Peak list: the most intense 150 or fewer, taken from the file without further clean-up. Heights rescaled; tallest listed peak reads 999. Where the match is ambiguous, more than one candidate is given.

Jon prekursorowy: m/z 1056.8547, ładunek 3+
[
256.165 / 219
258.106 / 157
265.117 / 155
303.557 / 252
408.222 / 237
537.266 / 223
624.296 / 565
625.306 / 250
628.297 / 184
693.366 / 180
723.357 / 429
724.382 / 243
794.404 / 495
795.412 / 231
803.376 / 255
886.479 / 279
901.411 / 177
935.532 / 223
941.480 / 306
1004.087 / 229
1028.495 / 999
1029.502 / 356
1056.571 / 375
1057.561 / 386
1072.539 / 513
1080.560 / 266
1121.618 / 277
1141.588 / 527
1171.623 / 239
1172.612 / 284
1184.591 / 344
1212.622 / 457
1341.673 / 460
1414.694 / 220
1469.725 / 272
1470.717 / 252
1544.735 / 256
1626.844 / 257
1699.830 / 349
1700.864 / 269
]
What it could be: {"RLLGGLM[Oxidation]EADVNEEGVQEALSFAVSEFNK": "99%"}
Modifications: oxidation on M7
Formula: C137H218N36O48S
Calculated monoisotopic mass: 3167.5445 Da
Share of listed intensity explained: 60%
Bonds covered: 15 of 28
Source protein: Cystatin-C (CST3, P01035)
Peptide ends: one end was not made by the enzyme
Residues whose order the peaks leave open: R1-E8, A9-D10, N12-E13, E14-V16, F27-K29
Fragment ions:
258.106  internal-QE
408.222  y3+
537.266  y4+
624.296  y5+
723.357  y6+
794.404  y7+
795.412  y7+ isotope
886.479  b8+
941.480  y8+
1028.495  y9+
1029.502  y9+ isotope
1072.539  b10+
1141.588  y10+
1171.623  b11+
1212.622  y11+
1341.673  y12+
1414.694  b13+
1469.725  y13+
1470.717  y13+ isotope
1699.830  b16+

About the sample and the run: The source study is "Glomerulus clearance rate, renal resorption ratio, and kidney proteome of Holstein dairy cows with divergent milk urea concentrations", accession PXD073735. The sample under study is from Bos taurus. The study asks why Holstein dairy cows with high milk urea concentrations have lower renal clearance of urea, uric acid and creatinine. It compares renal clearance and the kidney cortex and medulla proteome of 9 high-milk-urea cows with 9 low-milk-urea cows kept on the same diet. Peptides were generated by digestion with trypsin. Acquisition instrument: Q Exactive HF.